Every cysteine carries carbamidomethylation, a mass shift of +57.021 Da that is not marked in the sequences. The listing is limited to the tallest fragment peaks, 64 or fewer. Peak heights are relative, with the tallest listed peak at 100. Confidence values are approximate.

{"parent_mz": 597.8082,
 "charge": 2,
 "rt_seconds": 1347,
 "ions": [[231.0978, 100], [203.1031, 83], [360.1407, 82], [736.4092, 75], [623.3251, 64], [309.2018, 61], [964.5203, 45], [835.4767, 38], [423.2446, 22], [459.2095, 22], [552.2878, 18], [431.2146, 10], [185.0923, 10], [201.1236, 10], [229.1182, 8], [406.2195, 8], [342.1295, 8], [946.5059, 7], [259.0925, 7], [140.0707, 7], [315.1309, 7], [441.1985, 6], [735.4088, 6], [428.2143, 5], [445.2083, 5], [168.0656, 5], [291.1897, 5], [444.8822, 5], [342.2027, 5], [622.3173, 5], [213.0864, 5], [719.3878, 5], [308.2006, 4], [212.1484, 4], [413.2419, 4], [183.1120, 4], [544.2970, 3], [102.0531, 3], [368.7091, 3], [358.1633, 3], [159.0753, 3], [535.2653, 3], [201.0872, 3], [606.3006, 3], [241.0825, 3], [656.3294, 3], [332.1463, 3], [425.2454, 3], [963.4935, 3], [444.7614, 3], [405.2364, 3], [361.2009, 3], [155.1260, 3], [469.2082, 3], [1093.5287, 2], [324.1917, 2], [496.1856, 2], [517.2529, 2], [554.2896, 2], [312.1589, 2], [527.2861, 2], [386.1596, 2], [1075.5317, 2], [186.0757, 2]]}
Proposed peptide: TEEVIAENPGK[+8.0142], probability 99%
Theoretical neutral mass: 1193.6019 Da
Precursor mass error: -0.1 ppm
Bond coverage: 9 of 10
Organism: Escherichia coli
Neutral mass: 1193.602 Da
Residues whose order the peaks leave open: T1-E2
Peak assignments:
231.0978: b2
203.1031: a2
360.1407: b3
736.4092: y7
623.3251: y6
309.2018: y3
964.5203: y9
835.4767: y8
423.2446: y4
459.2095: b4
552.2878: y5
431.2146: a4
201.1236: int(EV-CO)
229.1182: int(EV)
406.2195: y4-NH3
342.1295: b3-H2O
946.5059: y9-H2O
259.0925: int(EE)
315.1309: int(AEN)
441.1985: b4-H2O
428.2143: int(IAEN)
291.1897: y3-H2O
342.2027: int(EVI)
213.0864: b2-H2O
719.3878: y7-NH3
212.1484: y2
413.2419: int(EVIA)
102.0531: E immonium
368.7091: y7++
358.1633: int(EEV)
535.2653: y5-NH3
201.0872: int(AE)
606.3006: y6-NH3
241.0825: int(EE-H2O)
332.1463: a3
405.2364: y4-H2O
155.1260: y1
324.1917: int(EVI-H2O)

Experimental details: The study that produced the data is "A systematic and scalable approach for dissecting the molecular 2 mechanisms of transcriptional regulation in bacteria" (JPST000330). This sample is of Escherichia coli origin. Cleaved with trypsin. Acquisition details: instrument LTQ Orbitrap Elite, fragmentation HCD.